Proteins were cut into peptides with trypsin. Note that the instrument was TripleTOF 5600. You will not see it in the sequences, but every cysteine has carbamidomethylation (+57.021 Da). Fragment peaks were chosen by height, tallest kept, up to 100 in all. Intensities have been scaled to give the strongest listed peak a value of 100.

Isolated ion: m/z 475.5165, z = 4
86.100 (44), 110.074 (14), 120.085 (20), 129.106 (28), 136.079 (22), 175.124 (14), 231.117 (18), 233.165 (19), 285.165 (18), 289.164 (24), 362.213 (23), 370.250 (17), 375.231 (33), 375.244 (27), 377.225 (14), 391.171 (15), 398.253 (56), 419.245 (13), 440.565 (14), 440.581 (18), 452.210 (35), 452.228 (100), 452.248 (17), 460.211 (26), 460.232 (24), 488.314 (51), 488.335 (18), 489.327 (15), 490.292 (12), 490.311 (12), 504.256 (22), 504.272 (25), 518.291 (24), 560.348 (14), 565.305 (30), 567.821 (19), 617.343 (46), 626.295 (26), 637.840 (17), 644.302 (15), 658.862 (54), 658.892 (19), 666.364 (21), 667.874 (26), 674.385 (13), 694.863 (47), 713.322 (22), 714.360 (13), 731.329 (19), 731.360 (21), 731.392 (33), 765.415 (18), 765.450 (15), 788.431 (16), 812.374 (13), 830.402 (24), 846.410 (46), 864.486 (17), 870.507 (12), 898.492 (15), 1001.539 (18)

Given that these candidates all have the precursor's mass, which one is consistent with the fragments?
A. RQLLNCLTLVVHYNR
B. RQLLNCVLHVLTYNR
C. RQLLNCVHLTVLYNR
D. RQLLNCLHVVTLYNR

(D)

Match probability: 0.99
Ions assigned: 289.164 [y2], 452.228 [y3], 565.305 [y4], 666.364 [y5], 765.415 [y6], 864.486 [y7], 1001.539 [y8], 637.840 [y10^2], 694.863 [y11^2], 285.165 [b2], 398.253 [b3], 898.492 [b7], 567.821 [b9^2], 617.343 [b10^2], 667.874 [b11^2], 658.862 [b11-H2O^2], 370.250 [a3], 870.507 [a7], 110.074 [immonium H], 136.079 [immonium Y]